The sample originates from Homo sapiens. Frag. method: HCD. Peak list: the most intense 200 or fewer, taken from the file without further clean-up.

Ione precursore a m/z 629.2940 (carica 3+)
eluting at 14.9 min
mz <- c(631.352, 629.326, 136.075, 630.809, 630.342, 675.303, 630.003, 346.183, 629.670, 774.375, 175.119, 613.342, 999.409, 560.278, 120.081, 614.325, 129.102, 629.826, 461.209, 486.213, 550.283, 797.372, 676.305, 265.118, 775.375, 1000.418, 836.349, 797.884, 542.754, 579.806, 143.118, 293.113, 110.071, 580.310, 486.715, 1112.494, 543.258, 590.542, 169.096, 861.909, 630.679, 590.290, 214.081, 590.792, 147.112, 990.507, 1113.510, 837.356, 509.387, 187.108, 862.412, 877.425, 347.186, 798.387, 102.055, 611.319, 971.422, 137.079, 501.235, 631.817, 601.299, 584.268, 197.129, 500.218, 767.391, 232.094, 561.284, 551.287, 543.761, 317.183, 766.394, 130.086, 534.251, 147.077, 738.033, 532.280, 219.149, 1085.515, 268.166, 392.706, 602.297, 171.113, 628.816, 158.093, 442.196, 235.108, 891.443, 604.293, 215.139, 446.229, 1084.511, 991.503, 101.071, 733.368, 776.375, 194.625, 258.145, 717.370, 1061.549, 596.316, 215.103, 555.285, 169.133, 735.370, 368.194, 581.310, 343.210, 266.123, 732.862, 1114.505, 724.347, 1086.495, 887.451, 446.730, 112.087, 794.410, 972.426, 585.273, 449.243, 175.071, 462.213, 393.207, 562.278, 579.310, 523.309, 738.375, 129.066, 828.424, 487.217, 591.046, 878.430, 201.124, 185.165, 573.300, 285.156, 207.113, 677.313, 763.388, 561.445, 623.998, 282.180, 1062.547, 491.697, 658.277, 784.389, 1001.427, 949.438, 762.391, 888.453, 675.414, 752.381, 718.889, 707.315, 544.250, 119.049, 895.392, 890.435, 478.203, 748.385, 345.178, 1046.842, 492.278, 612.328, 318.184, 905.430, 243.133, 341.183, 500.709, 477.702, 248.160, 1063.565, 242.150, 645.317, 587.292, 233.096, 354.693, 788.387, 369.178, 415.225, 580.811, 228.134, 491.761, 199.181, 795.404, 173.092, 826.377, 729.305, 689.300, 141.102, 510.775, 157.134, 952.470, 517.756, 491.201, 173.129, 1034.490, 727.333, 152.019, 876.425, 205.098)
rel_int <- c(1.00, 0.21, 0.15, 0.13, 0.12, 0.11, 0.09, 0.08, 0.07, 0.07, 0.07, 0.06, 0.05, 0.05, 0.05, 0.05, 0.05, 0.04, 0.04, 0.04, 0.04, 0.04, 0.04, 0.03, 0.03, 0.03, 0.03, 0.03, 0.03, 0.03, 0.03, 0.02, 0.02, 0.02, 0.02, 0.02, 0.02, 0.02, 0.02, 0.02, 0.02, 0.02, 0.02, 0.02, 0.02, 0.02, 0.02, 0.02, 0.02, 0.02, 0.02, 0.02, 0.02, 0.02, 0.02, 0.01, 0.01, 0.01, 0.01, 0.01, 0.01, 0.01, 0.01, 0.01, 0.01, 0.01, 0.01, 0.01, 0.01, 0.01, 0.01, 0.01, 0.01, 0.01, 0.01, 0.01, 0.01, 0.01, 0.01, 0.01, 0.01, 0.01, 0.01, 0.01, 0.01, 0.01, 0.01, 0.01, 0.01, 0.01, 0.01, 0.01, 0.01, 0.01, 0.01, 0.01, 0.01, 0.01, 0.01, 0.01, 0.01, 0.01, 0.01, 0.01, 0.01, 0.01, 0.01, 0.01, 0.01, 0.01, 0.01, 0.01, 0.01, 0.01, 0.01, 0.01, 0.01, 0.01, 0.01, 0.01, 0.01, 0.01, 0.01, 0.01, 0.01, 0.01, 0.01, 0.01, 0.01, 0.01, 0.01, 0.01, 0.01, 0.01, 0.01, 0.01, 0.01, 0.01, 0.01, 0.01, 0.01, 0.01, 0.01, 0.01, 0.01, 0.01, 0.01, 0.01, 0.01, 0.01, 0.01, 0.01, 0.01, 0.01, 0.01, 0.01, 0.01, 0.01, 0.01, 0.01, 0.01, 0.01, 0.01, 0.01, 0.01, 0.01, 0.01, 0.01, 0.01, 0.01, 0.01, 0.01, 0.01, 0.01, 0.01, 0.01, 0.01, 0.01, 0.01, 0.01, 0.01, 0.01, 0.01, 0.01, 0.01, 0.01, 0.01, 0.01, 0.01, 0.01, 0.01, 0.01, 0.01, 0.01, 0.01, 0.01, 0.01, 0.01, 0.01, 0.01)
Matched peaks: y(1)+ (175.119); y(3)+ (346.183); y(4)+ (461.209); y(5)+ (560.278); y(6)+ (675.303); y(7)+ (774.375); y(8)+ (887.451); y(13)++ (732.862); y(14)++ (797.372); y(15)++ (861.909); b(2)+ (293.113); b(7)+ (836.349); b(8)+ (999.409); b(8)++ (500.218); b(9)+ (1112.494); y(1)-NH3+ (158.093); y(6)-NH3+ (658.277); y(13)-NH3++ (724.347); y(14)-H2O++ (788.387); b(8)-H2O++ (491.201); b(8)-NH3++ (491.697); a(2)+ (265.118); a(8)+ (971.422); a(9)+ (1084.511); E immonium (102.055); R-NH3 immonium (112.087); Y immonium (136.075); Y immonium 13C (137.079); a(2)+ 13C (266.123); y(3)+ 13C (347.186); y(4)+ 13C (462.213); y(5)+ 13C (561.284); y(6)+ 13C (676.305); y(6)+ 13C2 (677.313); y(7)+ 13C (775.375); y(7)+ 13C2 (776.375); b(7)+ 13C (837.356); y(15)++ 13C (862.412); y(8)+ 13C (888.453); a(8)+ 13C (972.426); b(8)+ 13C (1000.418); b(8)+ 13C2 (1001.427); a(9)+ 13C (1085.515)
Sequence: YEESRGNYLVDVDGNR
Match confidence: very strong
Modifications: none | Calculated mass: 1884.8602 Da | Source protein: 4-aminobutyrate aminotransferase, mitochondrial (ABAT, P80404) | Protein's organism: Homo sapiens | Observed mass: 1884.860 Da | Order taken from the database: S4-N7, G14-N15